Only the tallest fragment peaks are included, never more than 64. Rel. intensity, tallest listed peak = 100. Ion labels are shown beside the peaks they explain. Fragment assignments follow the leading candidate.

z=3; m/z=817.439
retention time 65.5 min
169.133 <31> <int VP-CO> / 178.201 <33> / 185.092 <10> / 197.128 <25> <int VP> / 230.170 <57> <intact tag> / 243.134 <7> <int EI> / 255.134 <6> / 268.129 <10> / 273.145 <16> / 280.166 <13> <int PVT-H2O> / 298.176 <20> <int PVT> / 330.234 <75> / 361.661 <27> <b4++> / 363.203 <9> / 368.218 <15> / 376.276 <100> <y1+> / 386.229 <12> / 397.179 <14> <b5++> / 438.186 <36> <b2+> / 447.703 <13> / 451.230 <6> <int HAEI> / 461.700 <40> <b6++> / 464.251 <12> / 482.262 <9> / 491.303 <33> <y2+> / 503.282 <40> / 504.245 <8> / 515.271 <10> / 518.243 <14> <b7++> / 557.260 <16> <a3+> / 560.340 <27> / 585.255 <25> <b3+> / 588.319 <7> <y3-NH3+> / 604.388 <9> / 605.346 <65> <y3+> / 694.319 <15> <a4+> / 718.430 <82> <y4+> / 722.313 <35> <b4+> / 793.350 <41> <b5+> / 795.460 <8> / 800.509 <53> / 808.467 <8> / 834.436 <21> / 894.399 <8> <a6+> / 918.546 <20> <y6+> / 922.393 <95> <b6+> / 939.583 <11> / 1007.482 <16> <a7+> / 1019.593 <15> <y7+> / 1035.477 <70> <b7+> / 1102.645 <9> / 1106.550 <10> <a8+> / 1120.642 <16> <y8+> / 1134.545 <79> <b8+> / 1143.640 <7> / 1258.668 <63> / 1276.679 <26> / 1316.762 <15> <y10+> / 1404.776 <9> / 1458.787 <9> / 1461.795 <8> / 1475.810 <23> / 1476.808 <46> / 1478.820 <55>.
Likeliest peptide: (+229.16)-GC(+47.98)FHAEIVPVTTTVLNDK(+229.16), probability 90%
Chemical formula: C102[13C]8H178N24[15N]2O34S; Calculated mass: 2449.2929 Da; Matched intensity: 61%; Backbone bonds with an ion: 14 of 17; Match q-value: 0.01; From protein: 3-ketoacyl-CoA thiolase B, peroxisomal (Acaa1b, Q8VCH0); Observed mass: 2449.295 Da; Residues the ladder does not order: G1-C2, P9-V10, T13-V14

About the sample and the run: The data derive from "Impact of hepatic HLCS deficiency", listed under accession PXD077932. The sample was sourced from Mus musculus. Sample details: run type: fraction series; material: liver; genotype: Hlcs floxed; time: 24 h fasted; tmt mix: eGFP-injected control and iCre-injected Hlcs liver knockout; fraction: 4. Digestion protease: trypsin. Which instrument and fragmentation? Orbitrap Fusion Lumos and HCD.